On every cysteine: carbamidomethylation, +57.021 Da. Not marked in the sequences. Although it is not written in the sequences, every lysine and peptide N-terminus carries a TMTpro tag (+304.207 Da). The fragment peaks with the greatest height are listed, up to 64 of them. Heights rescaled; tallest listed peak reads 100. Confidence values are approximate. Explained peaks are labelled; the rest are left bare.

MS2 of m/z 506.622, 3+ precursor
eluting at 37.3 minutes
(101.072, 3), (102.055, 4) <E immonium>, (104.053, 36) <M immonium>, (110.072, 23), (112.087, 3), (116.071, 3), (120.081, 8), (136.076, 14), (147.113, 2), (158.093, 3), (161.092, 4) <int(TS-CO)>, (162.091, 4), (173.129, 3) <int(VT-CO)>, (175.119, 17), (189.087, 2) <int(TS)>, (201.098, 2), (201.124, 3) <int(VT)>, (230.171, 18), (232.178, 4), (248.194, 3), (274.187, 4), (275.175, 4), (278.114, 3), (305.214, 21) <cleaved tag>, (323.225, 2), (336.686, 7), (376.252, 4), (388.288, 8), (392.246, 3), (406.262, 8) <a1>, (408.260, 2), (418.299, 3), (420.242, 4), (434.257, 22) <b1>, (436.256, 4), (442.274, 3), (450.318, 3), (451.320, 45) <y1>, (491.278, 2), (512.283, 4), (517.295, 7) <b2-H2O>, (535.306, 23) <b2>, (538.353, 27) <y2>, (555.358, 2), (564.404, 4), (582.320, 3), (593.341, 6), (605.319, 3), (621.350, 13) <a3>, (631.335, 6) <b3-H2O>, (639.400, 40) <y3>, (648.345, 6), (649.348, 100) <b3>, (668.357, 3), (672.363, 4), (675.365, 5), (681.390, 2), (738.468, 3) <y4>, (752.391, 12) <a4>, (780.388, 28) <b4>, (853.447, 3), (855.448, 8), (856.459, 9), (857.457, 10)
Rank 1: ETNMVTSK 99%
PTMs: only the fixed ones | Calculated mass: 1516.8416 Da | Explained intensity: 63% | Bond coverage: 7 of 7 | Measured neutral mass: 1516.844 Da

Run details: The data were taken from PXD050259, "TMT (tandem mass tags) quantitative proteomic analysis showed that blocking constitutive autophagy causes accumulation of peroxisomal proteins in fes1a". The biological material was derived from Arabidopsis thaliana. Recorded for this sample: material: seedlings; medium: MS solid medium. Cleavage enzyme: trypsin. The instrument was Q Exactive HF, and the fragmentation method was HCD.